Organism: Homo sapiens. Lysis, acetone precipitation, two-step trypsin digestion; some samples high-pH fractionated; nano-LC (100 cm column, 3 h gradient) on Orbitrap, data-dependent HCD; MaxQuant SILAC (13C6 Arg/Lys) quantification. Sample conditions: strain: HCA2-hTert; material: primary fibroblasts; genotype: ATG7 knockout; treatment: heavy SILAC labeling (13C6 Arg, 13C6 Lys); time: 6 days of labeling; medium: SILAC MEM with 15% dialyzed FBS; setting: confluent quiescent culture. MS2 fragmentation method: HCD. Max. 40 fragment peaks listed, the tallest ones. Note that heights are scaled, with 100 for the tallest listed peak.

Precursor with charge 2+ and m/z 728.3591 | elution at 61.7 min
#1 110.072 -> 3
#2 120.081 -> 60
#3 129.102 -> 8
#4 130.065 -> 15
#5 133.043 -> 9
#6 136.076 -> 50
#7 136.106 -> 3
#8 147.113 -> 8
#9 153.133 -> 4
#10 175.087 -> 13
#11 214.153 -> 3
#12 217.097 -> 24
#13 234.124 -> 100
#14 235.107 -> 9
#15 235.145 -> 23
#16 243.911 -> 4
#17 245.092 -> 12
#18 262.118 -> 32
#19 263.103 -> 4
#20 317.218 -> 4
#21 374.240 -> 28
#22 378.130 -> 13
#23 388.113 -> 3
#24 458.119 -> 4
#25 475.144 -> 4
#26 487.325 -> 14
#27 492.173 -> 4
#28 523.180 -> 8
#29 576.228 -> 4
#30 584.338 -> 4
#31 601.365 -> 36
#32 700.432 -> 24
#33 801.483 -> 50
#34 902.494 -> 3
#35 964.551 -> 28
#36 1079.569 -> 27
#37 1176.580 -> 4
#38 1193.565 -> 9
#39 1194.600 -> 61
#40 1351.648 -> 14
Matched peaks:
y1 +K	147.113
y3 +GL	317.218
y4 +G	374.240
y5 +L	487.325
y6 +N	601.365
y7 +V	700.432
y8 +T	801.483
y9 +Y	964.551
y10 +D	1079.569
y11 +D	1194.600
b2 +NF	262.118
b4 +DD	492.173
y1-H2O	129.102
y6-NH3	584.338
y11-H2O	1176.580
b2-NH3	245.092
b4-NH3	475.144
a2	234.124
internal-FD-CO	235.107
internal-FD	263.103
internal-FDD	378.130
imm. F	120.081
imm. Y	136.076
Best match: NFDDYTVNLGGLK (secure)
Modified residues: none
Molecular formula: C65H98N16O22
Intensity explained: 80%
Backbone bonds with an ion: 10 of 12
Residues the ladder does not order: N1-F2, G11-L12